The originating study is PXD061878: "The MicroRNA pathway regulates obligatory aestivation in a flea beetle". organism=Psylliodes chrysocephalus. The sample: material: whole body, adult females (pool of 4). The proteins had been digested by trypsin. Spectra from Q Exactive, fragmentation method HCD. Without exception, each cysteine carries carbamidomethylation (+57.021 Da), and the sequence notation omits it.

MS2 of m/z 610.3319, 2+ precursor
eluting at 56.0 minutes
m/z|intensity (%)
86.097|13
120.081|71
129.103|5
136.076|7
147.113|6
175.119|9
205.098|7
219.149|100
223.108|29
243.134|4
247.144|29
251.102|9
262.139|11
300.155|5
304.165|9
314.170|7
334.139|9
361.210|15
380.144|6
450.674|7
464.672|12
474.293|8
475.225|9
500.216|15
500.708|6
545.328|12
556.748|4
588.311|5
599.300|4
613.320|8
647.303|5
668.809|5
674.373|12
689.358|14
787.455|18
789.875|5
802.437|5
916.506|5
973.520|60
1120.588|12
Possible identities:
1) VFGELEAIVDK (0.99)
Mods: none
Chemical formula: C56H90N12O18
Theoretical neutral mass: 1218.6496 Da
Precursor error: -0.3 ppm
Explained intensity: 72%
Backbone bonds with an ion: 10 of 10
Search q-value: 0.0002
Protein: Endophilin-A (PSYICH_LOCUS9731, A0A9P0GBG8)
Residues: 224-234
Peak annotations: imm L/I (86.097), imm F (120.081), y1-H2O (129.103), y1 (147.113), FG internal (205.098), a2 (219.149), EL internal (243.134), b2 (247.144), y2 (262.139), GEL internal (300.155), b3 (304.165), LEA internal (314.170), FGE internal (334.139), y3 (361.210), y4 (474.293), y5 (545.328), y6 (674.373), y7 (787.455), y8 (916.506), y9 (973.520), y10 (1120.588)